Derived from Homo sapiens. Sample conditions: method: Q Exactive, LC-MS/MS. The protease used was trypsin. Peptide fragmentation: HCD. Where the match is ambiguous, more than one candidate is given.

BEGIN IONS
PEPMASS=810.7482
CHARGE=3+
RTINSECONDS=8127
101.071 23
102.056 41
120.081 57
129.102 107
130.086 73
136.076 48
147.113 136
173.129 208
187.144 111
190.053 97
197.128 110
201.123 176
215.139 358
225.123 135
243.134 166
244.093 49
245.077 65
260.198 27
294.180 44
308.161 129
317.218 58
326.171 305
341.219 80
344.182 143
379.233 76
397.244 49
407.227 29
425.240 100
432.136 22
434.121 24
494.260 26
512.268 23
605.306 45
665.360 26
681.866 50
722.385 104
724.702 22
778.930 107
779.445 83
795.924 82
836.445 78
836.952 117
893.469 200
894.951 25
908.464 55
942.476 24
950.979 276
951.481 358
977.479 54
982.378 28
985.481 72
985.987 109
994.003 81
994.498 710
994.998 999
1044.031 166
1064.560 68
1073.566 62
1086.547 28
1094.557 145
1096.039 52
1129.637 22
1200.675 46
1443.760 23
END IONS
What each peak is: 147.113 -> y1 | 260.198 -> y2 | 317.218 -> y3 | 605.306 -> y5 | 1129.637 -> y10 | 1200.675 -> y11 | 665.360 -> y12++ | 1443.760 -> y13 | 722.385 -> y13++ | 778.930 -> y14++ | 836.445 -> y15++ | 893.469 -> y16++ | 950.979 -> y17++ | 994.498 -> y18++ | 1044.031 -> y19++ | 1094.557 -> y20++ | 243.134 -> b2 | 344.182 -> b3 | 129.102 -> y1-H2O | 130.086 -> y1-NH3 | 942.476 -> y17-NH3++ | 985.481 -> y18-H2O++ | 985.987 -> y18-NH3++ | 225.123 -> b2-H2O | 326.171 -> b3-H2O | 425.240 -> b4-H2O | 512.268 -> b5-H2O | 102.056 -> a1 | 215.139 -> a2 | 173.129 -> internal TV-CO | 201.123 -> internal TV | 244.093 -> internal NE | 432.136 -> internal SN(+0.98)ND | 101.071 -> immonium Q | 836.952 -> y15++ iso1 | 951.481 -> y17++ iso1 | 994.998 -> y18++ iso1
Call: ELTVSN(+0.98)NDINEAGVRVLC(+57.02)QGLK
Estimated confidence: 0.95
Modifications: deamidation on N6 and carbamidomethylation on C18
Chemical formula: C101H172N30O37S
Precursor error: +0.3 ppm
Intensity explained: 78%
Cleavages seen: 15 of 21
Species: Homo sapiens
Observed mass: 2429.223 Da